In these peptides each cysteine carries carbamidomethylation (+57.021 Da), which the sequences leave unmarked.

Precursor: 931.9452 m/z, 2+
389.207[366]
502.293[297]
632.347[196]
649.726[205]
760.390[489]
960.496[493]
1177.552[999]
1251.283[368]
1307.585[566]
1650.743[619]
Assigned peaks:
- y4, 389.21
- y5, 502.29
- y7, 760.39
- y9, 960.50
- y11, 1177.55
- y15, 1650.74
Putative IDs:
1) VISEQEGCSIEELNAGK (90%)
Modified residues: only the fixed ones; Theoretical neutral mass: 1861.8728 Da; Mass error: +1.7 ppm; Stretches of unproven order: V1-I2, S3-E6, G7-C8, S9-I10, N14-K17

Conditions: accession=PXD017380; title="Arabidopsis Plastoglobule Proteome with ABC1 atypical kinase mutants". The material is from Arabidopsis thaliana. The sample: strain: Col-0; time: 2.5 weeks growth; medium: soil, 16 hour photoperiod. Digestion: trypsin. The mass spectrometer used for acquisition was Q Exactive.